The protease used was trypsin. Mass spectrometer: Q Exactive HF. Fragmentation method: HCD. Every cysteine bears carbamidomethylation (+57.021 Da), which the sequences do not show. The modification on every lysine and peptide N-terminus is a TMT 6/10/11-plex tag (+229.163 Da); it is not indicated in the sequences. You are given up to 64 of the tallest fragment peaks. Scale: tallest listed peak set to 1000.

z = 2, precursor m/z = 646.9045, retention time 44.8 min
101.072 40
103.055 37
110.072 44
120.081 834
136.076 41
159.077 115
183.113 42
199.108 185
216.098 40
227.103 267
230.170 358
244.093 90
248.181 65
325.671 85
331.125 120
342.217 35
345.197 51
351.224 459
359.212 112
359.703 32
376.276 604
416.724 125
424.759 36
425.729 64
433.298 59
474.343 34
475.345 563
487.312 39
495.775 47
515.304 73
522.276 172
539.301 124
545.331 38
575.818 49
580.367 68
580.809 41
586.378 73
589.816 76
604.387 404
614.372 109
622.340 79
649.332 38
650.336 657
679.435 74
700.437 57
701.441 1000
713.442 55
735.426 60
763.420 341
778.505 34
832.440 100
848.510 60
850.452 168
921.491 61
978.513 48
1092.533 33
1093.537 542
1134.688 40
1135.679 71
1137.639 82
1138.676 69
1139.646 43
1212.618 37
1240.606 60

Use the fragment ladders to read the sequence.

The precursor appears at m/z 646.9045 with charge 2+; its neutral mass is 1291.794 Da.

y-ion series, C-terminus onward, starting at 19.018 (water plus a proton):
y1 376.276: +357.258 = K(+229.16)
y2 433.298: +57.022 = G
y3 580.367: +147.069 = F
y4 679.435: +99.068 = V
y5 778.505: +99.070 = V
Beyond the last y ion, up to the whole peptide (MH+): 514.30 = a mass that would fit E + R, or V + W, after taking off the terminal +229.16

b-ion series, N-terminus onward, starting at 1.007 (a proton):
b1 345.197: +344.190 = D with the terminal +229.16
b3 515.304: +170.107 = a mass that would fit A + V, or G + L/I
b4 614.372: +99.068 = V
b5 713.442: +99.070 = V
How far from the last b ion to MH+ minus water? 561.35 = an open gap

Sequence with mass gaps: D{170.107}VVFGK.

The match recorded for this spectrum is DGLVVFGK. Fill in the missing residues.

GL weighs 170.106, for the gap of 170.107.
Calculated mass 1291.791 Da; observed 1291.794 Da.

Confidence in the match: almost certain, 99%
Explained peaks: 120.081 (Imm-F); 230.170 (tag ion); 345.197 (b1); 376.276 (y1); 433.298 (y2); 487.312 (a3); 515.304 (b3); 580.367 (y3); 586.378 (a4); 614.372 (b4); 679.435 (y4); 713.442 (b5); 778.505 (y5)
Likely interfering peptide: EYQISAGDFPEVK, 3+, precursor 647.69. Ions: 475.345 (y2); 522.276 (b2); 604.387 (y3); 650.336 (b3); 701.441 (y4); 763.420 (b4); 848.510 (y5); 850.452 (b5); 921.491 (b6); 978.513 (b7); 1093.537 (b8); 1240.606 (b9)